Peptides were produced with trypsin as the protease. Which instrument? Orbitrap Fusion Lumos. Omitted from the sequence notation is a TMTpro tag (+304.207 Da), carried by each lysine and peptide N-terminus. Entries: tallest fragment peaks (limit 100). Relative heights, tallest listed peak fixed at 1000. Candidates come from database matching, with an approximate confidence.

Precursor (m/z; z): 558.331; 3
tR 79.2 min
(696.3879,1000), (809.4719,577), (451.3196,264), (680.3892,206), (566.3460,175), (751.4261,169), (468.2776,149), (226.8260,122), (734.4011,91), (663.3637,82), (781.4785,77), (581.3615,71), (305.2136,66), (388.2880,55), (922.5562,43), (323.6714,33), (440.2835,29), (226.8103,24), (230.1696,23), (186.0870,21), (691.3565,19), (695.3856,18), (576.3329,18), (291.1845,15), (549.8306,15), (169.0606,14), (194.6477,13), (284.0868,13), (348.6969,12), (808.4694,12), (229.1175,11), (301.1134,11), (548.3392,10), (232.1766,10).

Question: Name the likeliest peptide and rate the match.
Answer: YLDLIANDK (99%)

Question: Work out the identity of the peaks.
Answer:
* 451.3196 = y1
* 566.3460 = y2
* 680.3892 = y3
* 751.4261 = y4
* 468.2776 = b1
* 581.3615 = b2
* 696.3879 = b3
* 809.4719 = b4
* 922.5562 = b5
* 548.3392 = y2-18
* 663.3637 = y3-17
* 734.4011 = y4-17
* 440.2835 = a1
* 781.4785 = a4
* 186.0870 = internal-AN
* 229.1175 = internal-LD
* 301.1134 = internal-AND
* 305.2136 = cleaved tag

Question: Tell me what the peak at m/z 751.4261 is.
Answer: m/z 751.4261 is y4: the last 4 residues (ANDK), charge 1+.